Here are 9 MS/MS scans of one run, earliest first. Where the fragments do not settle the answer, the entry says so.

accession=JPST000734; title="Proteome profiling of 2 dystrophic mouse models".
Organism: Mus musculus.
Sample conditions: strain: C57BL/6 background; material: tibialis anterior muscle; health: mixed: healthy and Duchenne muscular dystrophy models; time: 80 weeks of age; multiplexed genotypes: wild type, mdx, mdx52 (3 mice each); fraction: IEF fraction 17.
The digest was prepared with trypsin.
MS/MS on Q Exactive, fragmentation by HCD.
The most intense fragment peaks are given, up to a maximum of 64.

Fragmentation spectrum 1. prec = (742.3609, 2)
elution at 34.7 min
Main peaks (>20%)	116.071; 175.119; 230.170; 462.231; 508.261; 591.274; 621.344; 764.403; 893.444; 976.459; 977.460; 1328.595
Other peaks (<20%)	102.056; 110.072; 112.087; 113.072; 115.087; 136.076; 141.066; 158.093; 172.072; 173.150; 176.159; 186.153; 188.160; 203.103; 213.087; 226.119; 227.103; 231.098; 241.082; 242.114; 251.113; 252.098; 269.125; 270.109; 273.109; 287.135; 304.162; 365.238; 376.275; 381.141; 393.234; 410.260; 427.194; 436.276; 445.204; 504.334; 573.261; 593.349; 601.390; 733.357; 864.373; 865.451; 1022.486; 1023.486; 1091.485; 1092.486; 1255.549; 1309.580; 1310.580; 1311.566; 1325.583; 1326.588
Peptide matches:
#1 [+229.1629]-YDIE[+14.0157]EEGTER [very likely]
Fragment annotation: [(102.056, "imm. E"), (112.087, "imm. R-NH3"), (136.076, "imm. Y"), (158.093, "y1-NH3"), (175.119, "y1"), (203.103, "internal TE-CO"), (213.087, "internal TE-H2O"), (230.170, "tag ion"), (231.098, "internal TE"), (273.109, "internal E[+14.0157]E"), (287.135, "y2-NH3"), (304.162, "y2"), (365.238, "a1"), (393.234, "b1"), (445.204, "y4-NH3"), (462.231, "y4"), (508.261, "b2"), (573.261, "y5-H2O"), (591.274, "y5"), (593.349, "a3"), (621.344, "b3"), (733.357, "precursor-H2O++"), (764.403, "b4"), (865.451, "a5"), (893.444, "b5"), (976.459, "y8"), (977.460, "y8 M+1"), (1022.486, "b6"), (1091.485, "y9"), (1092.486, "y9 M+1")]

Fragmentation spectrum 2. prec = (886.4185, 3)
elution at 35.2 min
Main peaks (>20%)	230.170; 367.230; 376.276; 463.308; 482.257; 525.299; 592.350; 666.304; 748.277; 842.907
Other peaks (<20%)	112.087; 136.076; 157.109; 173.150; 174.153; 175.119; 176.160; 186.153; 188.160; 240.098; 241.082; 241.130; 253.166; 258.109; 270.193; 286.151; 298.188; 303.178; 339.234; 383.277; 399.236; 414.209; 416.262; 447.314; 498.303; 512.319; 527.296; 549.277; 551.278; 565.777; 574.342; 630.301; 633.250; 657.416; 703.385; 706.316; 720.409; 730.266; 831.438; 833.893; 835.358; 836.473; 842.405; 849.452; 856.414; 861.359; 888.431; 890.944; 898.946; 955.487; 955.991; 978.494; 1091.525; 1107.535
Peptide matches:
#1 [+229.1629]-HDC[+47.9847]DLLREQYEEEQESK[+229.1629] [very likely]
Fragment annotation: [(112.087, "imm. R-NH3"), (136.076, "imm. Y"), (230.170, "tag ion"), (240.098, "internal EQ-H2O"), (258.109, "internal EQ"), (270.193, "internal LR"), (286.151, "internal RE"), (339.234, "a1"), (367.230, "b1"), (376.276, "y1"), (383.277, "internal LLR"), (399.236, "internal LRE"), (414.209, "internal REQ"), (463.308, "y2"), (482.257, "b2"), (498.303, "internal DLLR"), (512.319, "internal LLRE"), (527.296, "internal LREQ"), (565.777, "b7++"), (574.342, "y3-H2O"), (592.350, "y3"), (630.301, "b8++"), (633.250, "b3"), (703.385, "y4-NH3"), (720.409, "y4"), (730.266, "b4-H2O"), (748.277, "b4"), (831.438, "y5-H2O"), (833.893, "y11-NH3++"), (842.405, "y11++"), (842.907, "y11++ M+1"), (849.452, "y5"), (861.359, "b5"), (898.946, "y12++"), (955.487, "y13++"), (955.991, "y13++ M+1"), (978.494, "y6"), (1107.535, "y7")]

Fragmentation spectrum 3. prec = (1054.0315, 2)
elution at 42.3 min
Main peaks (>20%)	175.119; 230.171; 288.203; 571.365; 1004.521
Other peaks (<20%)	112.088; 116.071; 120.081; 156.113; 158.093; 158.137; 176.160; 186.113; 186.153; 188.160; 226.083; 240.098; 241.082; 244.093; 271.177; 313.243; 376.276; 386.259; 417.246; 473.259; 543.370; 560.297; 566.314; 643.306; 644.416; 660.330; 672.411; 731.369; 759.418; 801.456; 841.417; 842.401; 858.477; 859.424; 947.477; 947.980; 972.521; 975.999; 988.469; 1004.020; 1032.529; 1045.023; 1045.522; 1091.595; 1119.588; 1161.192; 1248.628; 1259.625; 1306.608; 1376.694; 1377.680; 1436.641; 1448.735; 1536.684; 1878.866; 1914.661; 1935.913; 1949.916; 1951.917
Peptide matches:
#1 [+229.1629]-IK[+100.0160]TEGNFEQANEELR [very likely]
Fragment annotation: [(112.088, "imm. R-NH3"), (120.081, "imm. F"), (158.093, "y1-NH3"), (175.119, "y1"), (226.083, "internal NE-H2O"), (230.171, "tag ion"), (244.093, "internal NE"), (271.177, "y2-NH3"), (288.203, "y2"), (417.246, "y3"), (543.370, "a2"), (560.297, "b7++"), (571.365, "b2"), (643.306, "y5-NH3"), (644.416, "a3"), (660.330, "y5"), (672.411, "b3"), (731.369, "y6"), (801.456, "b4"), (841.417, "y7-H2O"), (842.401, "y7-NH3"), (858.477, "b5"), (859.424, "y7"), (972.521, "b6"), (988.469, "y8"), (1045.023, "precursor-H2O++"), (1045.522, "precursor-NH3++"), (1091.595, "a7"), (1119.588, "b7"), (1248.628, "b8"), (1306.608, "y11"), (1376.694, "b9"), (1536.684, "y13")]

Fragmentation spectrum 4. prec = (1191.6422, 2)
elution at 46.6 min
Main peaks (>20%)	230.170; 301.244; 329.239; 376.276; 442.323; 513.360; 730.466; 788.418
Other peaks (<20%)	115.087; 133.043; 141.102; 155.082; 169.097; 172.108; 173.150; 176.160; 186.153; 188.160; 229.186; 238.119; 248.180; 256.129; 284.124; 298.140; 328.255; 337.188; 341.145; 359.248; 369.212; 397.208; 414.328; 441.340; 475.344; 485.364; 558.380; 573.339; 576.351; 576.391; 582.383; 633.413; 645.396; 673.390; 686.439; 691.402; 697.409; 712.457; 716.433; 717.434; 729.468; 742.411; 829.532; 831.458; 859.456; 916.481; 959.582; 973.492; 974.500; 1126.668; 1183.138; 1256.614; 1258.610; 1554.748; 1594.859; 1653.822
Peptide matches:
#1 [+229.1629]-VLAC[+57.0215]N[+0.9840]AGGPGEPAEVPGTVK[+229.1629] [near certain]
Fragment annotation: [(133.043, "imm. C(cam)"), (141.102, "internal PA-CO"), (155.082, "internal GP"), (169.097, "internal PA"), (230.170, "tag ion"), (238.119, "internal PGT-H2O"), (256.129, "internal PGT"), (284.124, "internal PGE"), (298.140, "internal EPA"), (301.244, "a1"), (329.239, "b1"), (341.145, "internal GPGE"), (359.248, "y1-NH3"), (376.276, "y1"), (397.208, "internal PAEV"), (414.328, "a2"), (442.323, "b2"), (475.344, "y2"), (485.364, "a3"), (513.360, "b3"), (558.380, "y3-H2O"), (576.391, "y3"), (633.413, "y4"), (645.396, "a4"), (673.390, "b4"), (712.457, "y5-H2O"), (730.466, "y5"), (788.418, "b5"), (829.532, "y6"), (831.458, "a6"), (859.456, "b6"), (916.481, "b7"), (973.492, "b8"), (974.500, "b8 M+1"), (1126.668, "y9"), (1183.138, "precursor-NH3++"), (1256.614, "b11"), (1594.859, "y15")]

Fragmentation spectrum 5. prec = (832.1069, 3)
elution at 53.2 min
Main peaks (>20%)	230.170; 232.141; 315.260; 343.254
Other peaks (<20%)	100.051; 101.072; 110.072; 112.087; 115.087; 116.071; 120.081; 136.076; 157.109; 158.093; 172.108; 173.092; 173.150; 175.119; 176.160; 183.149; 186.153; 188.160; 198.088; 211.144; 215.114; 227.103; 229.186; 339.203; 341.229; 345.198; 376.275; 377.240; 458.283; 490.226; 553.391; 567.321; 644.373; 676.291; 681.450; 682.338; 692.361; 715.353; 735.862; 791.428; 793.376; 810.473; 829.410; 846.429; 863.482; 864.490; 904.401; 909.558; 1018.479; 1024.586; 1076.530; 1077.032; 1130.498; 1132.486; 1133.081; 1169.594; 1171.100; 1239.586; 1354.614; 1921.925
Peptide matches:
#1 [+229.1629]-LPLQLDDAIRPEVEGEE[+14.0157]DGR [likely]
#2 [+229.1629]-LPLQLDDAIRPEVEGEED[+14.0157]GR [long shot]
The doubt is over which residue is modified.
Fragment annotation for the leading candidate: [(101.072, "imm. Q"), (112.087, "imm. R-NH3"), (157.109, "y1-H2O"), (158.093, "y1-NH3"), (175.119, "y1"), (183.149, "internal PL-CO"), (211.144, "internal PL"), (215.114, "y2-NH3"), (227.103, "internal PE"), (230.170, "tag ion"), (232.141, "y2"), (315.260, "a1"), (339.203, "internal PLQ"), (341.229, "internal AIR"), (343.254, "b1"), (490.226, "y4"), (553.391, "b3"), (676.291, "y6"), (681.450, "b4"), (682.338, "internal PLQLDD"), (735.862, "y13++"), (793.376, "y14++"), (904.401, "y8"), (909.558, "b6"), (1024.586, "b7"), (1076.530, "y19++"), (1077.032, "y19++ M+1"), (1130.498, "y10")]

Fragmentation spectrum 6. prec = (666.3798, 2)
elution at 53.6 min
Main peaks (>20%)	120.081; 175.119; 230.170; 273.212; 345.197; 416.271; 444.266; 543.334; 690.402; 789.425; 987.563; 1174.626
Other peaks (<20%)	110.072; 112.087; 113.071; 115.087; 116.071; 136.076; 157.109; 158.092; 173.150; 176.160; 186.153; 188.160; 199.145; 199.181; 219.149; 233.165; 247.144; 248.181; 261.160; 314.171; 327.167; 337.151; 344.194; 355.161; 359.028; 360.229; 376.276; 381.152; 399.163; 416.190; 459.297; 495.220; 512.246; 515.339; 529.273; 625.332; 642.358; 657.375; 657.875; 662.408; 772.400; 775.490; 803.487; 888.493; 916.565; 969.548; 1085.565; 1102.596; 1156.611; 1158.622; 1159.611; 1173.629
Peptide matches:
#1 [+229.1629]-DVVFLID[-18.0106]GSR [likely]
#2 [+229.1629]-DVVFLIDGS[-18.0106]R [long shot]
The doubt is over which residue is modified.
Fragment annotation for the leading candidate: [(112.087, "imm. R-NH3"), (120.081, "imm. F"), (157.109, "y1-H2O"), (158.092, "y1-NH3"), (175.119, "y1"), (199.145, "internal VV"), (219.149, "internal VF-CO"), (230.170, "tag ion"), (233.165, "internal FL-CO"), (247.144, "internal VF"), (261.160, "internal FL"), (345.197, "b1"), (355.161, "internal ID[-18.0106]GS"), (360.229, "internal VFL"), (399.163, "y4-NH3"), (416.190, "y4"), (416.271, "a2"), (444.266, "b2"), (459.297, "internal VVFL"), (512.246, "y5-NH3"), (515.339, "a3"), (529.273, "y5"), (543.334, "b3"), (625.332, "y6-NH3"), (642.358, "y6"), (657.375, "precursor-H2O++"), (657.875, "precursor-H2O++ M+1"), (662.408, "a4"), (690.402, "b4"), (772.400, "y7-NH3"), (775.490, "a5"), (789.425, "y7"), (803.487, "b5"), (888.493, "y8"), (916.565, "b6"), (969.548, "y9-H2O"), (987.563, "y9")]

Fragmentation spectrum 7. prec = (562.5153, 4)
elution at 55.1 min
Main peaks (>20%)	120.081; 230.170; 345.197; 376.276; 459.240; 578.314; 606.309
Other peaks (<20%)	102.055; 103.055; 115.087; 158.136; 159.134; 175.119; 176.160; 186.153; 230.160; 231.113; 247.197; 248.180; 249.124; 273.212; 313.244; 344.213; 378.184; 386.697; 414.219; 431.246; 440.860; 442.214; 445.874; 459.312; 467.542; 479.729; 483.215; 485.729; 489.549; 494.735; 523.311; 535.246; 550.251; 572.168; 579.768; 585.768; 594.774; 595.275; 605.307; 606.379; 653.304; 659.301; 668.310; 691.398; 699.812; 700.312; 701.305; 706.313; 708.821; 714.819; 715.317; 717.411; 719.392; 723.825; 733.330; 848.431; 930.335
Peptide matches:
#1 [+229.1629]-DNFIEFAESEQFM[+15.9949]K[+229.1629], carrying a calcium ion in place of two protons (+37.947 Da) at an undetermined site [very likely]
Fragment annotation: [(102.055, "imm. E"), (120.081, "imm. F"), (230.170, "tag ion"), (345.197, "b1"), (376.276, "y1"), (431.246, "a2"), (442.214, "b2-NH3"), (459.240, "b2"), (459.312, "y2-CH4SO"), (483.215, "y5++"), (523.311, "y2"), (578.314, "a3"), (606.309, "b3"), (606.379, "y3-CH4SO"), (668.310, "y9-CH4SO++"), (691.398, "a4"), (700.312, "y9++"), (719.392, "b4"), (848.431, "b5")]

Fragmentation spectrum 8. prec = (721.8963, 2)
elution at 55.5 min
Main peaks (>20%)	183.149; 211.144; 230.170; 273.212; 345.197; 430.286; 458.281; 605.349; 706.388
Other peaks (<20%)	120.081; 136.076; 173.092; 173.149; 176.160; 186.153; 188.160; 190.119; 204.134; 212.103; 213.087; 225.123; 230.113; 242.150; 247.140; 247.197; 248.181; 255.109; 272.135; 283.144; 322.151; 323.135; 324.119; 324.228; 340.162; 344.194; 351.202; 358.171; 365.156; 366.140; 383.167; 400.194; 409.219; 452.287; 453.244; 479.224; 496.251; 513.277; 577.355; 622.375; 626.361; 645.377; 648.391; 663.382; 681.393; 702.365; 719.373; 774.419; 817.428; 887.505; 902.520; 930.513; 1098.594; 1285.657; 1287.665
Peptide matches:
#1 [+229.1629]-DLFDPIIQD[-18.0106]R [very likely]
Fragment annotation: [(120.081, "imm. F"), (183.149, "internal PI-CO"), (211.144, "internal PI"), (213.087, "internal DP"), (230.170, "tag ion"), (242.150, "internal IQ"), (255.109, "y2-NH3"), (272.135, "y2"), (324.228, "internal PII"), (345.197, "b1"), (383.167, "y3-NH3"), (400.194, "y3"), (430.286, "a2"), (452.287, "internal PIIQ"), (458.281, "b2"), (496.251, "y4-NH3"), (513.277, "y4"), (577.355, "a3"), (605.349, "b3"), (626.361, "y5"), (702.365, "b4-H2O"), (706.388, "y6-NH3"), (817.428, "b5"), (902.520, "a6"), (930.513, "b6"), (1098.594, "y9")]

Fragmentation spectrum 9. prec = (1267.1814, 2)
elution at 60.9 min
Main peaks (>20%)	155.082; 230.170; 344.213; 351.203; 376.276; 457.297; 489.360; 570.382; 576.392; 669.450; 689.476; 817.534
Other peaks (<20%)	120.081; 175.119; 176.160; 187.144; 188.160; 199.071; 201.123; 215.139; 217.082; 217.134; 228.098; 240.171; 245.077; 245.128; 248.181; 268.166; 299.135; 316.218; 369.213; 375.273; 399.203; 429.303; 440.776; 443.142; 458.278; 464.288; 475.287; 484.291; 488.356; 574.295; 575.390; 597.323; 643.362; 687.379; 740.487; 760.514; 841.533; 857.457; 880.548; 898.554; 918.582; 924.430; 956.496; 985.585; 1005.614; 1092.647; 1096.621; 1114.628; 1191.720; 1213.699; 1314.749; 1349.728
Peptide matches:
#1 [+229.1629]-K[+100.0160]GQVDLVDTMAFLVIPNSTR [toss-up]
Fragment annotation: [(120.081, "imm. F"), (175.119, "y1"), (230.170, "tag ion"), (458.278, "b1"), (574.295, "y5"), (643.362, "b3"), (687.379, "y6"), (857.457, "b5"), (1349.728, "y12")]